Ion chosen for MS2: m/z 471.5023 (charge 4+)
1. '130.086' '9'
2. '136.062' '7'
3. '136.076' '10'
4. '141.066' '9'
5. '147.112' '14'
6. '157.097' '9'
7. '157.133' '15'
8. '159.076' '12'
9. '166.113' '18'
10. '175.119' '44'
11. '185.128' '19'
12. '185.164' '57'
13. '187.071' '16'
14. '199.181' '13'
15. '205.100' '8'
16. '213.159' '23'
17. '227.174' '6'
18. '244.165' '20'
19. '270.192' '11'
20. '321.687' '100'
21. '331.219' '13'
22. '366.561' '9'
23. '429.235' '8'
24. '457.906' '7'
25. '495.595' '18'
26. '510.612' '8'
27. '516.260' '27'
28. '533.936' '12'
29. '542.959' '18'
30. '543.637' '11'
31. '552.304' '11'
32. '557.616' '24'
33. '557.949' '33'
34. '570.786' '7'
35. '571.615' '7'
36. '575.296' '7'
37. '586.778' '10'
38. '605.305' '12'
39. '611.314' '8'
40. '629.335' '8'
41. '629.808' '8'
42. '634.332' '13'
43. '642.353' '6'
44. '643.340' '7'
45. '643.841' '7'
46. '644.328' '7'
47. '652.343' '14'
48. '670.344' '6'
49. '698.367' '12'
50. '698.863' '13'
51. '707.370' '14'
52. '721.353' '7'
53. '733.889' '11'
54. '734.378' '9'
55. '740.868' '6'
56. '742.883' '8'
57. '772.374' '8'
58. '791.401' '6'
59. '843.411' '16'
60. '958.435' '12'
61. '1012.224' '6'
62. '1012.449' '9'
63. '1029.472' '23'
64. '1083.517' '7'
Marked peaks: 175.12 = y1, 331.22 = y2, 166.11 = y2(2+), 321.69 = y5(2+), 643.34 = y10(2+), 707.37 = y12(2+), 742.88 = y13(2+), 495.60 = y13(3+), 533.94 = y14(3+), 557.62 = y15(3+), 213.16 = b2, 634.33 = y10-18(2+), 670.34 = y11-17(2+), 698.37 = y12-18(2+), 698.86 = y12-17(2+), 733.89 = y13-18(2+), 734.38 = y13-17(2+), 791.40 = y14-18(2+), 185.16 = a2, 141.07 = internal AS-18, 157.13 = internal LA-28, 159.08 = internal AS, 185.13 = internal LA, 187.07 = internal AD, 557.95 = y15(3+) isotope, 643.84 = y10(2+) isotope
Putative peptide: VLADAGASVWRDPVDRR
Confidence: secure, 99%
Chemical formula: C81H131N27O25
Monoisotopic mass: 1881.9809 Da
Precursor error: -0.4 ppm
Matched intensity: 57%
Bond coverage: 8 of 16
Source protein: Pectate lyase (CCNA_03254, A0A0H3CB70)
Location: 354-370
Order taken from the database: V1-L2, G6-A7, S8-D12, P13-D15

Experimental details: Source species: Caulobacter vibrioides NA1000. Conditions of this sample: strain: NA1000; material: cells; genotype: wild type; time: exponential phase; medium: PYE; extract: SCX fraction, IMAC phosphopeptide enrichment. The protease here was trypsin. MS/MS on Q Exactive, fragmentation by HCD.